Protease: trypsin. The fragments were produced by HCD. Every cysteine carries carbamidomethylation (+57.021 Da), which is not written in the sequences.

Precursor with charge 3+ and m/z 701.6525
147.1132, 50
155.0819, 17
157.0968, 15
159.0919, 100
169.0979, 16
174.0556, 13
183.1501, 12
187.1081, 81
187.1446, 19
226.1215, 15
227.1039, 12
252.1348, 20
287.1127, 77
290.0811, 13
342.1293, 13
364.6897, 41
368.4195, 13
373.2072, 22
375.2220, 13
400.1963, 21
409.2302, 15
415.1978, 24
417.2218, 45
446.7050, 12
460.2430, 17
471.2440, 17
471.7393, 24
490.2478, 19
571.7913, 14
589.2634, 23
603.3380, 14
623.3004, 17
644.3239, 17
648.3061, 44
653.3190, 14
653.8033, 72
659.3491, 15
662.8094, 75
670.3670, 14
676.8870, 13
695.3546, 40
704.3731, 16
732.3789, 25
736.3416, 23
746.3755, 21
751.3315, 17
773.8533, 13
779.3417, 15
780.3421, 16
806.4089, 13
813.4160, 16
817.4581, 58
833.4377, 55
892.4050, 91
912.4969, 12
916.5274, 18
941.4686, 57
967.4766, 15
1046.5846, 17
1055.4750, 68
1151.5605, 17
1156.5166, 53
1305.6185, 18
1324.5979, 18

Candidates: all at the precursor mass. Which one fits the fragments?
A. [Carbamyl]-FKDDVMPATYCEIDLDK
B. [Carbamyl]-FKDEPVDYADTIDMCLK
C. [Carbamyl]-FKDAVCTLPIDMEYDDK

Answer: A
Series b and y, matched ions: 13 for A, 1 for B and 1 for C.

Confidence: almost certain
Fragment ions: 147.1132 [y1], 375.2220 [y3], 446.7050 [y7++], 471.2440 [internal EIDL], 490.2478 [y4], 603.3380 [y5], 648.3061 [b5], 653.8033 [y11-H2O++], 662.8094 [y11++], 732.3789 [y6], 779.3417 [b6], 892.4050 [y7], 1055.4750 [y8], 1156.5166 [y9], 1324.5979 [y11]